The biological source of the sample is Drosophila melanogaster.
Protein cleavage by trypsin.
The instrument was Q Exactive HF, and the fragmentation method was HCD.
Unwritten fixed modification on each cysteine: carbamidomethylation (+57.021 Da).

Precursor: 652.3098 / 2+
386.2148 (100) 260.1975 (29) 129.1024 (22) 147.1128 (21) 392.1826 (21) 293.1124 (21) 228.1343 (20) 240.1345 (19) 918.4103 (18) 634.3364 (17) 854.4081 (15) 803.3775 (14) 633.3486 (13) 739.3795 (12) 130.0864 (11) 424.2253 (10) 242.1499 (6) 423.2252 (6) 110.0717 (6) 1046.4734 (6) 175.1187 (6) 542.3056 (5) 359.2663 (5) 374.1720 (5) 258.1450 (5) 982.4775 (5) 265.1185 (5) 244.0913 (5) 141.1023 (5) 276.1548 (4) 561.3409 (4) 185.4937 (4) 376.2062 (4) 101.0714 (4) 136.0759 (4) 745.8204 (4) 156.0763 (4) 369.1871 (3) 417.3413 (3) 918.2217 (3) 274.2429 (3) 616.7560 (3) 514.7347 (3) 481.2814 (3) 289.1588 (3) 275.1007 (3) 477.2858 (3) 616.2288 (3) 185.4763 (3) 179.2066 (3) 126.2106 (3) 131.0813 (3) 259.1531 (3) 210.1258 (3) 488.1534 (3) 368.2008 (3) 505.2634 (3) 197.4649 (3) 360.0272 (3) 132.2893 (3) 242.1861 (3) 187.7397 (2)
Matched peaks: 175.1187 (y1 +R), 289.1588 (y3 +GG), 386.2148 (y4 +P), 542.3056 (y6 +GV), 803.3775 (y9 +GGM[Oxidation]), 1046.4734 (y11 +QD), 258.1450 (b3 +GTV), 918.4103 (b10), 369.1871 (y4-NH3), 854.4081 (y10-CH4SO), 514.7347 (y11-H2O^2), 240.1345 (b3-H2O), 131.0813 (a2), 101.0714 (imm. Q)
Assignment: GTVQDGGM[Oxidation]GVPGGR
Conf.: 0.90
Modifications: oxidation on M8
Elemental formula: C51H86N18O20S
Precursor error: +4.9 ppm
Bonds covered: 6 of 13
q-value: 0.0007
Precursor neutral mass: 1302.605 Da
Order not fixed by the main ion series: G1-V3, Q4-D5, G6-M8, G9-V10